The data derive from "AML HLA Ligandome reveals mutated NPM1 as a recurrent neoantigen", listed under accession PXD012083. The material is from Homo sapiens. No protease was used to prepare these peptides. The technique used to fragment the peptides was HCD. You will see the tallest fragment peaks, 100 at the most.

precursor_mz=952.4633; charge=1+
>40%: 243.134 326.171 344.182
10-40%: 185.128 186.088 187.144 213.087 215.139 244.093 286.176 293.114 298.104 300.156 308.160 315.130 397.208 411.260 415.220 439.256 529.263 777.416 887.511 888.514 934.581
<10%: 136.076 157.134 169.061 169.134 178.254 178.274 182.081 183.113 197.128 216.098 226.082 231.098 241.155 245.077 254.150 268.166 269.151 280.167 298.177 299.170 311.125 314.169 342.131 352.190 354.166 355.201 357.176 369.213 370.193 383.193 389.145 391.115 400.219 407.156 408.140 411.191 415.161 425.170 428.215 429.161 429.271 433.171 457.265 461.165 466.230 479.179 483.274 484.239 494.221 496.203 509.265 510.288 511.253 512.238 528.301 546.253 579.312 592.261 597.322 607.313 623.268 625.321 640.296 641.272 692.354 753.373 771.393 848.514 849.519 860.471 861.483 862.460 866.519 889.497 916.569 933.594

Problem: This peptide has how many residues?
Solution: Residues: 8.

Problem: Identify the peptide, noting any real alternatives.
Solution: IETIANEY (near certain)

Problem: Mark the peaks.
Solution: 182.081 (y1); 311.125 (y2); 425.170 (y3); 496.203 (y4); 243.134 (b2); 344.182 (b3); 457.265 (b4); 528.301 (b5); 771.393 (b7); 293.114 (y2-H2O); 407.156 (y3-H2O); 479.179 (y4-NH3); 592.261 (y5-NH3); 439.256 (b4-H2O); 510.288 (b5-H2O); 625.321 (b6-NH3); 753.373 (b7-H2O); 215.139 (a2); 429.271 (a4); 268.166 (int. TIA-H2O); 286.176 (int. TIA); 299.170 (int. IAN); 315.130 (int. ANE); 400.219 (int. TIAN); 415.220 (int. ETIA); 428.215 (int. IANE); 136.076 (immonium Y)